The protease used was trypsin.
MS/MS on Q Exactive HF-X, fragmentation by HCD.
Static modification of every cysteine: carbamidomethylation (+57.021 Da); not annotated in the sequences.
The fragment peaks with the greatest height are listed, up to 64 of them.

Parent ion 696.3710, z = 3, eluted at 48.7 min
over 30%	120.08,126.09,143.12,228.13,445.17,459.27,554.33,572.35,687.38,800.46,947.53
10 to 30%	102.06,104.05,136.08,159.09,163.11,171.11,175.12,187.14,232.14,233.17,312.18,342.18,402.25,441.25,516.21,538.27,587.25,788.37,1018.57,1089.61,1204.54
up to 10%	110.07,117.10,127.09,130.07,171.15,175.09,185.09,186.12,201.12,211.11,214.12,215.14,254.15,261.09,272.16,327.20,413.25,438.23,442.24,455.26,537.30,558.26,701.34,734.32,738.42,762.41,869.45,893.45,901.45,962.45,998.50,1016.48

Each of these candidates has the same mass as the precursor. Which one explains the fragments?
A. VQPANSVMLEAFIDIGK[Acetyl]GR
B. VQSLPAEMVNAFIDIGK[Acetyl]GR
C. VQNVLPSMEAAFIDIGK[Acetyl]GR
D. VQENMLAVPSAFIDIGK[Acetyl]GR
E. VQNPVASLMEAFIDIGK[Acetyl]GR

Option C. The matched b and y ions number 10 for A, 10 for B, 17 for C, 10 for D and 11 for E.

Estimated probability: 99%
Annotation:
102.06	imm(E)
104.05	imm(M)
120.08	imm(F)
126.09	imm(K(ac)-NH3)
143.12	imm(K(ac))
171.11	int. IG
175.12	y1
185.09	int. PS
186.12	int. NV-CO
211.11	b2-NH3
214.12	int. NV
228.13	b2
232.14	y2
261.09	int. ME
327.20	int. NVL
342.18	b3
402.25	y3
413.25	a4
441.25	b4
442.24	y4-NH3
445.17	int. PSME
455.26	int. QNVL
459.27	y4
516.21	int. PSMEA
537.30	b5-NH3
554.33	b5
572.35	y5
587.25	int. PSMEAA
687.38	y6
738.42	b7
800.46	y7
869.45	b8
947.53	y8
998.50	b9
1018.57	y9
1089.61	y10